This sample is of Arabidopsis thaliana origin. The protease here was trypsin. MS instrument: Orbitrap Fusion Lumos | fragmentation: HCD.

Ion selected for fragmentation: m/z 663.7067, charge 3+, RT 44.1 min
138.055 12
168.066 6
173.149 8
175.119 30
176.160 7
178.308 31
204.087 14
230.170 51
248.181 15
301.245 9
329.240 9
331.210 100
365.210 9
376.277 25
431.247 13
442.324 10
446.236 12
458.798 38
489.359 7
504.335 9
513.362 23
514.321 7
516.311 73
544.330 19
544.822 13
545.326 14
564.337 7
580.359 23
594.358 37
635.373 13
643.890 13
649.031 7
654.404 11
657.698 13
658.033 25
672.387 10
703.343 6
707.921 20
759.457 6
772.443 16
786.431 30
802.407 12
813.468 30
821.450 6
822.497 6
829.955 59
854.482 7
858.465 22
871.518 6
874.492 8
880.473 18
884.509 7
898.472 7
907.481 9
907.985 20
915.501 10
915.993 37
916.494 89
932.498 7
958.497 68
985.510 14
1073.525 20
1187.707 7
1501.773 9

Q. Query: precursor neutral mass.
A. Take the m/z, subtract 1.00728, multiply what remains by 3, and you get 1988.098 Da.

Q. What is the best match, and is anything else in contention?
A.
#1 (+229.16)-TLK(+229.16)DDGVVQEN(+0.98)GVR (high, 99%)

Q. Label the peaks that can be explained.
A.
175.119  y1
331.210  y3
446.236  y4
703.343  y6
802.407  y7
958.497  y9
1073.525  y10
458.798  b4^2+
516.311  b5^2+
544.822  b6^2+
1187.707  b7
594.358  b7^2+
643.890  b8^2+
707.921  b9^2+
772.443  b10^2+
829.955  b11^2+
858.465  b12^2+
635.373  b8-NH3^2+
657.698  p-H2O^3+
658.033  p-NH3^3+
230.170  whole tag
545.326  b6^2+ M+1

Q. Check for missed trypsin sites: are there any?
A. The peptide has 1, after K3.

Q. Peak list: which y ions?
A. y1, y3, y4, y6, y7, y9 and y10.

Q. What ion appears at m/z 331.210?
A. The ion observed at m/z 331.210 is y3. It represents the last 3 residues (GVR), charge 1+.